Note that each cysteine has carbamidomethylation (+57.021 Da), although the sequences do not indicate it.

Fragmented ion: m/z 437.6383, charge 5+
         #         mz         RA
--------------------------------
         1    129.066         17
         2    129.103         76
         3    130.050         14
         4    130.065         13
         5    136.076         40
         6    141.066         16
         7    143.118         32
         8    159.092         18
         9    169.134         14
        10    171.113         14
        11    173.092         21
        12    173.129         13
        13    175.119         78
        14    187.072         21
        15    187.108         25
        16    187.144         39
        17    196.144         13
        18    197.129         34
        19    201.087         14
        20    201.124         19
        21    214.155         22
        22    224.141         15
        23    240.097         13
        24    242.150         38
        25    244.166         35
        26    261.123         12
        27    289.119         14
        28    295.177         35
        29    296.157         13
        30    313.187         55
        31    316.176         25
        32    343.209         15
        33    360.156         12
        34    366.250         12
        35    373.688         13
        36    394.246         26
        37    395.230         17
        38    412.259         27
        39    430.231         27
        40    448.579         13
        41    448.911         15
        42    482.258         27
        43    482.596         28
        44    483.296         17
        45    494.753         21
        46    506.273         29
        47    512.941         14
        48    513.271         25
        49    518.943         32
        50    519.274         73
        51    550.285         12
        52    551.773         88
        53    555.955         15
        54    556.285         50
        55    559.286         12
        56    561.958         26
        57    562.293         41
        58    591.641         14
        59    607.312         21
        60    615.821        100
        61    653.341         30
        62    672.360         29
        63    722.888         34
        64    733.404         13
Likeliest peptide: QLAVAQQ[+0.9840]TLKNELDRYHR (prob. 0.40); or QLAVAQ[+0.9840]QTLKNELDRYHR (prob. 0.35); or QLAVAQQTLKNELDRYHR with an M+1 precursor (prob. 0.25)
Protein: Filensin (BFSP1, Q12934)
Position in protein: 294-311
Species: Homo sapiens
Neutral mass: 2183.155 Da
What each peak is, taking the likeliest candidate:
136.076  immonium Y
143.118  int AV-CO
171.113  int AV
175.119  y1
214.155  a2
224.141  b2-H2O
242.150  b2
295.177  b3-H2O
313.187  b3
316.176  y4^2
373.688  y5^2
394.246  b4-H2O
395.230  b4-NH3
412.259  b4
430.231  y6^2
448.579  y10^3
448.911  y10^3 M+1
482.258  y11^3
482.596  y11^3 M+1
483.296  b5
494.753  y7^2
551.773  y8^2
591.641  y14^3
607.312  y9-NH3^2
615.821  y9^2
672.360  y10^2
722.888  y11^2

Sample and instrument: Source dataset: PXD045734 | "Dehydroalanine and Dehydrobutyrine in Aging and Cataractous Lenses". The sample is from Homo sapiens. The sample: material: lens fiber cells; extract: urea-insoluble fraction; lens region: inner nucleus. Proteins were proteolysed with trypsin. Spectra were recorded on Q Exactive using HCD fragmentation.